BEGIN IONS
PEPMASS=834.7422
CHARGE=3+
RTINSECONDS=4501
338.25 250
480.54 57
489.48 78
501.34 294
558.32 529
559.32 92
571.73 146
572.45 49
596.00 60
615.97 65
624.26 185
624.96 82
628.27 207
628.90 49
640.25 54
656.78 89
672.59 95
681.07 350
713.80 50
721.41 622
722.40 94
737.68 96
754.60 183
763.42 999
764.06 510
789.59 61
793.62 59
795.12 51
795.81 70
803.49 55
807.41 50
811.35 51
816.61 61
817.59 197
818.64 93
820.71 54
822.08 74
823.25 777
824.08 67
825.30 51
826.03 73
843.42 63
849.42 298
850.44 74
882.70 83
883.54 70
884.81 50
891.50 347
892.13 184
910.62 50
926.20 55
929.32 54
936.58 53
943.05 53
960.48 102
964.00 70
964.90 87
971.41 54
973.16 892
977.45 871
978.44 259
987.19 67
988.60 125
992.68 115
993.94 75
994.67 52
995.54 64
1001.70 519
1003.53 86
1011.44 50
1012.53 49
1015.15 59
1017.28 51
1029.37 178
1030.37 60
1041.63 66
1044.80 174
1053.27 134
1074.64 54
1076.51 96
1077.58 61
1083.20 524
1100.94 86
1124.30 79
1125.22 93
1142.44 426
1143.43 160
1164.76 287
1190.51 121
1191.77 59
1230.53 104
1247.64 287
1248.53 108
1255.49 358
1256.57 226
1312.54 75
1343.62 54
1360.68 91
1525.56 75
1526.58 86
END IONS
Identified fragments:
* 338.25 = y2+
* 501.34 = y3+
* 558.32 = y4+
* 559.32 = y4+ isotope
* 571.73 = b10++
* 624.26 = y10++
* 628.27 = b11++
* 656.78 = b12++
* 681.07 = y11++
* 721.41 = y5+
* 722.40 = y5+ isotope
* 737.68 = y12++
* 754.60 = b14-H2O++
* 763.42 = b14++
* 843.42 = b8+
* 849.42 = y6+
* 850.44 = y6+ isotope
* 882.70 = b16-H2O++
* 891.50 = b16++
* 960.48 = y7-NH3+
* 964.00 = b17-H2O++
* 973.16 = b17++
* 977.45 = y7+
* 978.44 = y7+ isotope
* 992.68 = b18-H2O++
* 995.54 = y16++
* 1001.70 = b18++
* 1011.44 = b9-H2O+
* 1029.37 = b9+
* 1030.37 = b9+ isotope
* 1053.27 = y17++
* 1076.51 = y8+
* 1077.58 = y8+ isotope
* 1083.20 = b19++
* 1164.76 = b20++
* 1190.51 = y9+
* 1247.64 = y10+
* 1248.53 = y10+ isotope
* 1360.68 = y11+
Peptide matches:
1. QGVIDTNDWIIGNVQQYGYYR (0.99)
Modifications: none
Precursor mass error: +2.9 ppm
Matched intensity: 61%
Bonds covered: 15 of 20
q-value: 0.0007
Protein: Aminopeptidase N (A0A8W8MFB7)
Protein positions: 1551-1571
Organism: Magallana gigas
Order not fixed by the main ion series: Q1-I4, T6-D8

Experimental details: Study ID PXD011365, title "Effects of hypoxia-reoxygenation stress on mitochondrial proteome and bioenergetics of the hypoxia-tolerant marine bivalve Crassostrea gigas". The analysed material came from Magallana gigas. Proteins were subjected to digestion with trypsin. The fragments were produced by CID. MS2 resolution: low (0.5 m/z tolerance).